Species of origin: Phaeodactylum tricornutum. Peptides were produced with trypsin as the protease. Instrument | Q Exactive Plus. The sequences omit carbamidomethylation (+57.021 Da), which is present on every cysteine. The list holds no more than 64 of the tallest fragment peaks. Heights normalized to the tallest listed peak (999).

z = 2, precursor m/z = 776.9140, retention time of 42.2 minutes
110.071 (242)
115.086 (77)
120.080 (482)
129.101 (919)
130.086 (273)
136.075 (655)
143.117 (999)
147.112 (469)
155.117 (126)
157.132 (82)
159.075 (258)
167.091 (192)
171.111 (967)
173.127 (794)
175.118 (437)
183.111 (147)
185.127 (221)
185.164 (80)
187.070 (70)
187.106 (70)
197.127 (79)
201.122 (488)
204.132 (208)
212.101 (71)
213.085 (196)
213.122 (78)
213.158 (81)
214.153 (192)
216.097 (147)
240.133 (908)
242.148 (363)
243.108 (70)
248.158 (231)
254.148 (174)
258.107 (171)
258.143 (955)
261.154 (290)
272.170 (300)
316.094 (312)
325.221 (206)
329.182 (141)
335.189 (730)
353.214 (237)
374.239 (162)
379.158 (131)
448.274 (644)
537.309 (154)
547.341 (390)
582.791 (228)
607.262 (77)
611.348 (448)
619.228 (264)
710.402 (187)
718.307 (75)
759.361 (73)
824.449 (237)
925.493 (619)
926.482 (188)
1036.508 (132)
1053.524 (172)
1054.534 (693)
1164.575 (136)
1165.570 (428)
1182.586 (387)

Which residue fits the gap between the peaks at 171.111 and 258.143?
Gap 87.032: serine (S), residue mass 87.032.

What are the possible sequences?
VASLQETNYVLSTK [almost certain]

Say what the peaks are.
- y1+, 147.112
- y2+, 248.158
- y3+, 335.189
- y4+, 448.274
- y5+, 547.341
- y6+, 710.402
- y7+, 824.449
- y8+, 925.493
- y9+, 1054.534
- y10+, 1182.586
- b2+, 171.111
- b3+, 258.143
- y1-H2O+, 129.101
- y1-NH3+, 130.086
- y10-H2O+, 1164.575
- y10-NH3+, 1165.570
- y10-H2O++, 582.791
- b3-H2O+, 240.133
- b4-H2O+, 353.214
- a2+, 143.117
- int AS, 159.075
- int SL-CO, 173.127
- int SL-H2O, 183.111
- int VL-CO, 185.164
- int SL, 201.122
- int VL, 213.158
- int LQ-CO, 214.153
- int TN, 216.097
- int LQ, 242.148
- int QE, 258.107
- int SLQ, 329.182
- int TNY, 379.158
- imm(Y), 136.075

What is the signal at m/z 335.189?
Identity of m/z 335.189: y3+ - the last 3 residues (STK), charge 1+.

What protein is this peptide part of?
Uncharacterized protein (PTTT1_LOCUS15536, A0A8J9X274), residues 678 to 691.